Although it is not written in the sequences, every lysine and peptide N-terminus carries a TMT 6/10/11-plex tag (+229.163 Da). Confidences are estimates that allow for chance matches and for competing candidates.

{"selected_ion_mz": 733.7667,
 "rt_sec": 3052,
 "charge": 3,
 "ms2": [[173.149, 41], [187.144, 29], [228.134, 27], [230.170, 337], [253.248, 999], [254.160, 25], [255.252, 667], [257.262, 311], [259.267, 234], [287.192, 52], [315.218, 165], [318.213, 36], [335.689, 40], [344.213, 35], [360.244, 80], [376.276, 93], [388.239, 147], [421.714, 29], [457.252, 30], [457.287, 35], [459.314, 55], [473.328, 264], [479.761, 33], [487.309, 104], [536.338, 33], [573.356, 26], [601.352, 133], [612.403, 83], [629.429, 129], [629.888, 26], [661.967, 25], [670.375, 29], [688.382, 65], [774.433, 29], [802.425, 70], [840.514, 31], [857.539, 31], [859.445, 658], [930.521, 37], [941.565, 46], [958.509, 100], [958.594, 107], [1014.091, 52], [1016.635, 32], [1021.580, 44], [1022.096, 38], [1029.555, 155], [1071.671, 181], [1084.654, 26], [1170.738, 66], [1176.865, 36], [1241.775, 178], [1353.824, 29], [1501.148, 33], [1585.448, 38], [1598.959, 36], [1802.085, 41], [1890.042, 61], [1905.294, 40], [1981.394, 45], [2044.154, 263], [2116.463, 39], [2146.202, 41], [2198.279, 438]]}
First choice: GTVNSNGVAVLTLDRPK (confident)
Molecular formula: C90[13C]8H169N25[15N]2O29; Monoisotopic mass: 2198.2789 Da; Mass error: -0.3 ppm; Matched intensity: 48%; Cleavages seen: 15 of 16; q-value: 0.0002; Observed mass: 2198.278 Da; Order not fixed by the main ion series: L13-D14
Peak annotations: [(228.134, "internal GVA"), (230.170, "intact tag"), (254.160, "internal RP"), (287.192, "b1"), (315.218, "y3²⁺"), (360.244, "a2"), (376.276, "y1"), (388.239, "b2"), (459.314, "a3"), (473.328, "y2"), (487.309, "b3"), (536.338, "y7²⁺"), (573.356, "a4"), (601.352, "b4"), (612.403, "y3-NH3"), (629.429, "y3"), (670.375, "b5-H2O"), (688.382, "b5"), (774.433, "a6"), (802.425, "b6"), (840.514, "y5-NH3"), (857.539, "y5"), (859.445, "b7"), (930.521, "a8"), (941.565, "y6-NH3"), (958.509, "b8"), (958.594, "y6"), (1029.555, "b9"), (1071.671, "y7"), (1170.738, "y8"), (1241.775, "y9")]

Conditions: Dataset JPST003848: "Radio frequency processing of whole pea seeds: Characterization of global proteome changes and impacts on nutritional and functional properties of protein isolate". The sample was obtained from Lathyrus oleraceus subsp. oleraceus. Recorded for this sample: material: seed protein isolate. The peptides come from proteins digested with trypsin. Data acquired on Q Exactive.